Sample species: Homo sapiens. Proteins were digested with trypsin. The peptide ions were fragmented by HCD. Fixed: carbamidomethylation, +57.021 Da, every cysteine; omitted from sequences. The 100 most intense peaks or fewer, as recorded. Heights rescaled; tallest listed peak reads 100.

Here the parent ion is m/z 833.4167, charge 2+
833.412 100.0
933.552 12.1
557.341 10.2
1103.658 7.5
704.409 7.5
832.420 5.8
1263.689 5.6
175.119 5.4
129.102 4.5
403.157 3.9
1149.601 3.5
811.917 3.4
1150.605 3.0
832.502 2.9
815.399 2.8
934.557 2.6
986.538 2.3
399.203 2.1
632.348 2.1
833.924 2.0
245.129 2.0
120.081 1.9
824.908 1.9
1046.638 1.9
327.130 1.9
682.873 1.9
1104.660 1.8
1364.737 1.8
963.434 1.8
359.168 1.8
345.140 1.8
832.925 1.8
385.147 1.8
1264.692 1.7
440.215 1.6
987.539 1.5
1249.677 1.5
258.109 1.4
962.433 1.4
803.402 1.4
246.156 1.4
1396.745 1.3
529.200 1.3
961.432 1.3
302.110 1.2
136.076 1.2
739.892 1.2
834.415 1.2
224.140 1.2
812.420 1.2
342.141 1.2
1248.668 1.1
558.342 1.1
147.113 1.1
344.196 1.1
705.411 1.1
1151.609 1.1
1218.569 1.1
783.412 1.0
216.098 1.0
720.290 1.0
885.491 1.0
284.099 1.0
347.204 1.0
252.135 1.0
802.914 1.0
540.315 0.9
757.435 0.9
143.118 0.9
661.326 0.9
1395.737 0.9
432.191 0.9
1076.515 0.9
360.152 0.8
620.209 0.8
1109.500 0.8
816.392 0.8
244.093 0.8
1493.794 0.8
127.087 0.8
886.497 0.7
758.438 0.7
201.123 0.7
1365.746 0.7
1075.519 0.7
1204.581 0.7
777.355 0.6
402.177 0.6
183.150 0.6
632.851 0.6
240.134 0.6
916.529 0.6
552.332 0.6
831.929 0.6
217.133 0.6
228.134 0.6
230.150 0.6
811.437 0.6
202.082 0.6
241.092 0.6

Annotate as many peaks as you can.
Imm-F = 120.081; y1 = 175.119; int. SN = 202.082; int. NT = 216.098; int. FP-CO = 217.133; int. TK = 230.150; int. FP = 245.129; y2 = 246.156; b3-H2O = 284.099; b3 = 302.110; y3 = 347.204; b4-H2O = 385.147; b4 = 403.157; int. TCGI = 432.191; y5-NH3 = 540.315; y10^2+ = 552.332; y5 = 557.341; y5 13C = 558.342; b6 = 620.209; y11^2+ = 632.348; y11^2+ 13C = 632.851; y12^2+ = 682.873; y6 = 704.409; y6 13C = 705.411; y13^2+ = 739.892; y14^2+ = 783.412; prec-NH3^2+ = 824.908; y8-NH3 = 916.529; y8 = 933.552; y8 13C = 934.557; b9 = 962.433; y9 = 1046.638; y10 = 1103.658; y10 13C = 1104.660; b10 = 1109.500; y11 = 1263.689; y11 13C = 1264.692; y12 = 1364.737; y12 13C = 1365.746

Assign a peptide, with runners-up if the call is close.
[Carbamyl]-GSNTCGITKFPLTAR (confidence 0.90)

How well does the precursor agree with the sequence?
A theoretical m/z of 833.4225 puts the error at -7.0 ppm.

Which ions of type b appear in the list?
b3, b4, b6, b9 and b10.